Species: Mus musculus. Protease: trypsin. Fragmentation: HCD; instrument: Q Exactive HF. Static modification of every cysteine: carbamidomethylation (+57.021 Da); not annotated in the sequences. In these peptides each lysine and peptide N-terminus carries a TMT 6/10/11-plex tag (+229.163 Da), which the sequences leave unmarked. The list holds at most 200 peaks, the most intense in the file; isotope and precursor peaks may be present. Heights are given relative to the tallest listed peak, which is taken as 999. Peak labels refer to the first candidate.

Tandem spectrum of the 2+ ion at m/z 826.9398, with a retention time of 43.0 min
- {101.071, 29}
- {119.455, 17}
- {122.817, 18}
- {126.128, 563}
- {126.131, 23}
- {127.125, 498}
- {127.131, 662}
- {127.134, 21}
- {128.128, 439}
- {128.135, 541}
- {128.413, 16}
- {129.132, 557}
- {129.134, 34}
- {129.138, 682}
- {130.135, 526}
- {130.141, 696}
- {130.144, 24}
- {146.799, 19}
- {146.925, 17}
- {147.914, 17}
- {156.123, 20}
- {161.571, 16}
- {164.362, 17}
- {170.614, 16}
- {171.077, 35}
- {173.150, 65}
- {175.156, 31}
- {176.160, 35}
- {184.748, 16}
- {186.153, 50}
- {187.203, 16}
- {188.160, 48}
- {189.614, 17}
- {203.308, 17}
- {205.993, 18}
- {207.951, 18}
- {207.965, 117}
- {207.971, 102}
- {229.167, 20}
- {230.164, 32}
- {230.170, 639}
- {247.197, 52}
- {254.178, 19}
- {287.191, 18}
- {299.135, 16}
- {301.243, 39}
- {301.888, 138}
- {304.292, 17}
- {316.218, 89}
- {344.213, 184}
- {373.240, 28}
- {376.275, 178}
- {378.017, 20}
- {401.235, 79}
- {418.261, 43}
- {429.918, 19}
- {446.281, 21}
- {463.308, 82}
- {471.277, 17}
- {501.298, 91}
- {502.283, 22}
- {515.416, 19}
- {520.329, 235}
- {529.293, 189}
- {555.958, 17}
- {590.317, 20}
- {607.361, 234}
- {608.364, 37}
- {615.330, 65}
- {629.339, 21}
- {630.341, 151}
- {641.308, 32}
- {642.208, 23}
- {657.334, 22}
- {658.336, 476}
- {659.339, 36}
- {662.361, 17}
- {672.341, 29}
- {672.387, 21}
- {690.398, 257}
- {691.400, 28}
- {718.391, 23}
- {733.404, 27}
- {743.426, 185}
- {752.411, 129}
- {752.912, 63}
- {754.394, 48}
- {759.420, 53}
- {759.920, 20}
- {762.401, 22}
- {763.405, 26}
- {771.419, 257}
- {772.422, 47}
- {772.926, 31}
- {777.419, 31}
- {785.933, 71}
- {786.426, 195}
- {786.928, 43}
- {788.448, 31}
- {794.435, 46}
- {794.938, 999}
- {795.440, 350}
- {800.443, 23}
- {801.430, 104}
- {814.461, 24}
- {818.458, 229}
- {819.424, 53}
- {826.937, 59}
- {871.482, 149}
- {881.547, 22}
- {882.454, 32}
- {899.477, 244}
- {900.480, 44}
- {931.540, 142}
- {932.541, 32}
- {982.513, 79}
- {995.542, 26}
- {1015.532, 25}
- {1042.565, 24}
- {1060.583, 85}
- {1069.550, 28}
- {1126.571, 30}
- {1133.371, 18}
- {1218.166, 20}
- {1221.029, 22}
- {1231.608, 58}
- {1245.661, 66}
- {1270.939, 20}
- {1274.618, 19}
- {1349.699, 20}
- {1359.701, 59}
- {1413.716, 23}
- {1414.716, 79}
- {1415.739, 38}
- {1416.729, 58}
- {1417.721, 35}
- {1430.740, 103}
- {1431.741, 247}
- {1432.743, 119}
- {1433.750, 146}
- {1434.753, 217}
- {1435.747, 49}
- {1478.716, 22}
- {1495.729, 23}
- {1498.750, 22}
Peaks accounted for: 101.071 imm(Q), 126.128 tag reporter, 126.131 tag reporter, 127.125 tag reporter, 127.131 tag reporter, 127.134 tag reporter, 128.128 tag reporter, 128.135 tag reporter, 129.132 tag reporter, 129.134 tag reporter, 129.138 tag reporter, 130.135 tag reporter, 130.141 tag reporter, 130.144 tag reporter, 230.170 whole tag, 316.218 a(1), 344.213 b(1), 373.240 a(2), 376.275 y(1), 401.235 b(2), 446.281 y(2)-NH3, 463.308 y(2), 501.298 a(3), 520.329 y(3), 529.293 b(3), 607.361 y(4), 608.364 y(4) isotope, 630.341 a(4), 641.308 b(4)-NH3, 658.336 b(4), 659.339 b(4) isotope, 690.398 y(5)-CH4SO, 691.400 y(5)-CH4SO isotope, 743.426 a(5), 754.394 y(5), 771.419 b(5), 772.422 b(5) isotope, 794.938 p-CH4SO++, 795.440 p-CH4SO++ isotope, 818.458 y(6)-CH4SO, 826.937 p++, 871.482 a(6), 882.454 y(6), 899.477 b(6), 900.480 b(6) isotope, 931.540 y(7)-CH4SO, 932.541 y(7)-CH4SO isotope, 982.513 b(7)-CH4SO, 995.542 y(7), 1060.583 y(8)-CH4SO, 1069.550 b(8)-CH4SO, 1126.571 b(9)-CH4SO, 1245.661 y(10)-CH4SO
Likeliest peptide: NGQEIQM(ox)SGSK (confidence 0.99)
Mods: oxidation on M7
Precursor mass error: +2.7 ppm
Backbone bonds with an ion: 10 of 10
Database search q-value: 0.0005
Protein match: Myosin-binding protein C, cardiac-type (Mybpc3, O70468)
Species: Mus musculus
Residues whose order the peaks leave open: none